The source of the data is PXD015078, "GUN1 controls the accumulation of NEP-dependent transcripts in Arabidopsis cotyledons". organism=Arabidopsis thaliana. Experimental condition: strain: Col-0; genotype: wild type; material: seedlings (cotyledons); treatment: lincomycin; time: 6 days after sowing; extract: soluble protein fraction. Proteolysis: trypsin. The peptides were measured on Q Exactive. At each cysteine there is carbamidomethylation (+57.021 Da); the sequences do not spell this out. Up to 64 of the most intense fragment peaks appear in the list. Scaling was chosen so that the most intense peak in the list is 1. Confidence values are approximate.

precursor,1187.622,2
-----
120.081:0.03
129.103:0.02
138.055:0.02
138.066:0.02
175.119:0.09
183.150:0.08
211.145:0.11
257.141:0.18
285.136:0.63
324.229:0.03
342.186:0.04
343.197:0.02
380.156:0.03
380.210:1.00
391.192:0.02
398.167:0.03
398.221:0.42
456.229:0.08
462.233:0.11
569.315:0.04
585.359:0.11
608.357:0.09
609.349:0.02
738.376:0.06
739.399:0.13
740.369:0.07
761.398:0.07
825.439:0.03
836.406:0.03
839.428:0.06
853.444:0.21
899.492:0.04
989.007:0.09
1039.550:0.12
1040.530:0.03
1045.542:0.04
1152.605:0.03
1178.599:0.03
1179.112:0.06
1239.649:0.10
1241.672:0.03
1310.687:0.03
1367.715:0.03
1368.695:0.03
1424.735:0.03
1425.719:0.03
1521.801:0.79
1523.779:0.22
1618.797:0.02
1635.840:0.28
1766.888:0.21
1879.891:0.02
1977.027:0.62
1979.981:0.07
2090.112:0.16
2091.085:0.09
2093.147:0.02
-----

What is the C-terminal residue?
That is arginine (R).

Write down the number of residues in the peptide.
Number of residues: 22.

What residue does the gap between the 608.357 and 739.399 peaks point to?
The peaks are 131.042 apart, matching methionine (M) with residue mass 131.040.

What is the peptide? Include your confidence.
HFLPIMNPGGASISLTYIASER (0.99)

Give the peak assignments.
120.081 is imm. F; 175.119 is y1; 183.150 is internal LP-CO; 211.145 is internal LP; 257.141 is a2; 285.136 is b2; 324.229 is internal LPI; 342.186 is internal PIM; 380.210 is b3-H2O; 391.192 is y3; 398.221 is b3; 456.229 is internal PIMN; 462.233 is y4; 608.357 is b5; 738.376 is y6; 739.399 is b6; 761.398 is y15++; 836.406 is b7-NH3; 839.428 is y7; 853.444 is b7; 989.007 is y19++; 1039.550 is y9; 1045.542 is y20++; 1152.605 is y10; 1178.599 is precursor-H2O++; 1179.112 is precursor-NH3++; 1239.649 is y11; 1310.687 is y12; 1367.715 is y13; 1424.735 is y14; 1521.801 is y15; 1618.797 is y16-NH3; 1635.840 is y16; 1766.888 is y17; 1977.027 is y19; 2090.112 is y20

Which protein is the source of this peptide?
Enoyl-[acyl-carrier-protein] reductase [NADH], chloroplastic (MOD1, Q9SLA8), residues 248 to 269 (shared; other genes: 1).

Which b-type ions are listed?
b2, b3, b5, b6 and b7.

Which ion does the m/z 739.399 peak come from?
The peak at m/z 739.399 is the ion b6, which here means the first 6 residues (HFLPIM), charge 1+.